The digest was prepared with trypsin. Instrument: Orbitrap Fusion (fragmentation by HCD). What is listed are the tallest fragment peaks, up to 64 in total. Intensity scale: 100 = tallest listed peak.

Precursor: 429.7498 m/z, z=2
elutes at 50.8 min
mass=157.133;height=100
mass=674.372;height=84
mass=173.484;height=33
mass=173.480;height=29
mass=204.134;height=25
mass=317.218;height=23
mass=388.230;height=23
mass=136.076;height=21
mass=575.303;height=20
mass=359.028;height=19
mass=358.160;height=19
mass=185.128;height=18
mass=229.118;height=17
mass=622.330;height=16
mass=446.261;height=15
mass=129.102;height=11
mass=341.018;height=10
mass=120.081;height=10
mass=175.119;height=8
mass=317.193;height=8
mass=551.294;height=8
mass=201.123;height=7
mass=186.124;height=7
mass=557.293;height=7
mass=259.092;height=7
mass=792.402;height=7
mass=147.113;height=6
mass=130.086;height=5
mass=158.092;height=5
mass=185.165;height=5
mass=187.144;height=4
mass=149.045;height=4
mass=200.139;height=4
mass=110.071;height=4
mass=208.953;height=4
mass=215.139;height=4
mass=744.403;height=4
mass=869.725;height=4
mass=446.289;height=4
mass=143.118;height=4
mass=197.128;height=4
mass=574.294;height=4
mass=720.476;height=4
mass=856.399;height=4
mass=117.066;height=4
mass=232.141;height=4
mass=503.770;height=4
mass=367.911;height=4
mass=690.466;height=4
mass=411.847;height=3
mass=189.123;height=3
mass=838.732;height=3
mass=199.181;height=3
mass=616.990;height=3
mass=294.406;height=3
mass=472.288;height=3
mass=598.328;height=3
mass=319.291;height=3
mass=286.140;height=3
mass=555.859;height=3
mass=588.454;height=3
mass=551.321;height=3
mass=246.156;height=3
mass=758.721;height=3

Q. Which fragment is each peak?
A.
mz,ion
147.113,y1 +K
204.134,y2 +G
317.218,y3 +L
446.261,y4 +E
575.303,y5 +E
674.372,y6 +V
185.128,b2 +AI
129.102,y1-H2O
130.086,y1-NH3
186.124,y2-H2O
557.293,y5-H2O
157.133,a2
201.123,internal VE-CO
229.118,internal VE
259.092,internal EE
358.160,internal VEE

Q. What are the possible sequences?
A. AIVEELGK [very high]
Apparently also in the isolation window: GSATLSM[Oxidation]AYAAAR, 3+, precursor 429.21. Ions: y1 175.119, y2 246.156, y3 317.193, y4 388.230, y5 551.294, y6 622.330, y8 856.399